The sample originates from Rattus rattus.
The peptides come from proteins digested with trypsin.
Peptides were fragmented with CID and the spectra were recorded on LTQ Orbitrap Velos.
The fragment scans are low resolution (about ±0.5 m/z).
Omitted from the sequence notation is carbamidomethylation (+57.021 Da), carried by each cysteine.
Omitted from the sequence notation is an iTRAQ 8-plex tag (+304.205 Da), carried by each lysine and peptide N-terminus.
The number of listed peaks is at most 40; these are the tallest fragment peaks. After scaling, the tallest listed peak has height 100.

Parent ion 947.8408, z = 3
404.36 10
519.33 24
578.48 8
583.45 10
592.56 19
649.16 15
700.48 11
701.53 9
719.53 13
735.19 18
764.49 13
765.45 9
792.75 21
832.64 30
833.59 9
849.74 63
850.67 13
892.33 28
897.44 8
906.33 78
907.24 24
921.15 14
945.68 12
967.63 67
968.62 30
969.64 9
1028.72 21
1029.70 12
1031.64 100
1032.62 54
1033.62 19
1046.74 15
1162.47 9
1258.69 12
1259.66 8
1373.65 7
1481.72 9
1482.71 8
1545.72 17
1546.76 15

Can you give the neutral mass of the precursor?
Neutral mass = 3 × (m/z − 1.00728) = 2840.501 Da.

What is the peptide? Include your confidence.
VDSILLTHIGDDNLPGINSM[Oxidation]LQR [secure]

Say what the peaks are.
b1 404.36; b2 519.33; a3 578.48; b8++ 592.56; b9++ 649.16; b4 719.53; b11++ 735.19; y6 764.49; b12++ 792.75; b5 832.64; b5 isotope 833.59; b13++ 849.74; b14++ 906.33; b6 945.68; b7-H2O 1028.72; b7-H2O isotope 1029.70; y9 1031.64; y9 isotope 1032.62; b7 1046.74; y21++ 1162.47; y11 1258.69; y11 isotope 1259.66; y12 1373.65; y14 1545.72; y14 isotope 1546.76

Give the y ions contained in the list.
y6, y9, y11, y12, y14 and y21.

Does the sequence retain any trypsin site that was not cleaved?
Missed sites: 0.